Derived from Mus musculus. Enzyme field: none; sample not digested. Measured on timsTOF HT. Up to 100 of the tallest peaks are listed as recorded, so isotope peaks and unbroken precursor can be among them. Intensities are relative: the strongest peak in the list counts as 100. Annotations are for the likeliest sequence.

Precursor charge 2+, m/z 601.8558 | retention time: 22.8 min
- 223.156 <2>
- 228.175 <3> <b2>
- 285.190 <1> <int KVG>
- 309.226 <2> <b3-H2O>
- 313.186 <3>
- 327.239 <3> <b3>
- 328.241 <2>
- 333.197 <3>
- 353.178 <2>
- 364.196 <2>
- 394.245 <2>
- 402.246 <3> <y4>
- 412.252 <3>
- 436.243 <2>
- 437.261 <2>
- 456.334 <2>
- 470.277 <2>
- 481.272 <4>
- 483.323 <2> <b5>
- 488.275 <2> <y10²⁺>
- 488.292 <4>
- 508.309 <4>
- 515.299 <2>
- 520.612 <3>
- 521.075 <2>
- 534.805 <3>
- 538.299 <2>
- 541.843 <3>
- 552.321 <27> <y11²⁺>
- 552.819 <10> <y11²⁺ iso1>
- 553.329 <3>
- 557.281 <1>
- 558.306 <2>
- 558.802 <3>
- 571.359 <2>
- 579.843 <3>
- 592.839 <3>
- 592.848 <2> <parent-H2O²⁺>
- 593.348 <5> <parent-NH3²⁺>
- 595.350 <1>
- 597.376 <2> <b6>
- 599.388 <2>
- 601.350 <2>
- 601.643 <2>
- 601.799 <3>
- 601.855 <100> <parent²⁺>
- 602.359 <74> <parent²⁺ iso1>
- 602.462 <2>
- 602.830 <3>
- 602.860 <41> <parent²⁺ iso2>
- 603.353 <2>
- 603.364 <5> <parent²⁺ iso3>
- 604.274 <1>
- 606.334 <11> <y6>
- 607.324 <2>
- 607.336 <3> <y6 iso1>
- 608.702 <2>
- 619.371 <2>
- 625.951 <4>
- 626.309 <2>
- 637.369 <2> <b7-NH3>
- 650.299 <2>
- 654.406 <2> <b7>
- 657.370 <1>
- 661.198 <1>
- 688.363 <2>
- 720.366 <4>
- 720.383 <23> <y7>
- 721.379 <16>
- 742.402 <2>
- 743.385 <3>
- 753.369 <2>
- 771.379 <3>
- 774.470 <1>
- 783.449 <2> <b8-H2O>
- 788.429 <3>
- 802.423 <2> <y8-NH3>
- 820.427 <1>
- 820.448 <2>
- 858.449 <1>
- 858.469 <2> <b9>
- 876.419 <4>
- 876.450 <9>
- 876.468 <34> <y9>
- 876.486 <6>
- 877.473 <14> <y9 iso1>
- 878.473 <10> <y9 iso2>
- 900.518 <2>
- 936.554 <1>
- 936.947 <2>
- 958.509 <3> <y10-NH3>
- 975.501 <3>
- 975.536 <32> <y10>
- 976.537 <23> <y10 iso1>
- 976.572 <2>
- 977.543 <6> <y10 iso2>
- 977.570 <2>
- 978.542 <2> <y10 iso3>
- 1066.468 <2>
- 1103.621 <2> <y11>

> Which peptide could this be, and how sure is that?
#1 VKVGVNGFGRIG | 0.99

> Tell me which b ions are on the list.
b2, b3, b5, b6, b7 and b9.

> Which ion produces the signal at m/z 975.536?
The signal at m/z 975.536 is annotated y10: the last 10 residues (VGVNGFGRIG), charge 1+.

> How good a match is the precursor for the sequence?
The deviation from the calculated m/z of 601.8538 is +3.2 ppm.